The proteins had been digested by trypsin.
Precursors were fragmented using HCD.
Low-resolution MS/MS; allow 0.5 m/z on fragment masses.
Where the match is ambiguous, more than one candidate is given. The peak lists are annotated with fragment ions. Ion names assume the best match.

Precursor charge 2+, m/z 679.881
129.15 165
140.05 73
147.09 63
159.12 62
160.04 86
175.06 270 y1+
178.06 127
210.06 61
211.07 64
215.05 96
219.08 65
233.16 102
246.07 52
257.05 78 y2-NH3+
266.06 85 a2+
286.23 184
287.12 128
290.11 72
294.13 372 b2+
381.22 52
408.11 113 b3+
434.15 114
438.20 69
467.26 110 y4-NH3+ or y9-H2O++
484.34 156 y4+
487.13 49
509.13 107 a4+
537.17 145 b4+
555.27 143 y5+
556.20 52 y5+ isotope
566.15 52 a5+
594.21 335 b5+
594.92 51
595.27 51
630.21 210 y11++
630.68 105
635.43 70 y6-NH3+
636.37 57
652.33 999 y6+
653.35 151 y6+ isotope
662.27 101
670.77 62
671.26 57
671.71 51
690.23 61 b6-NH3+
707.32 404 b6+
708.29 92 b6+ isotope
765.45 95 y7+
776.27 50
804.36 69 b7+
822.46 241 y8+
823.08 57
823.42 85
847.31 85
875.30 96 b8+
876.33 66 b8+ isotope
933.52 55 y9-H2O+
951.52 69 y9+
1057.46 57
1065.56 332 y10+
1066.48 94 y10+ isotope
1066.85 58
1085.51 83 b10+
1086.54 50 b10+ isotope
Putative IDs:
* VH[Carbamidomethyl]NEGLPAPIVR (leaning, 65%)
* [Carbamidomethyl]-VHNEGLPAPIVR (doubtful, 25%)
The peaks do not settle the modification site.
Neutral mass: 1357.747 Da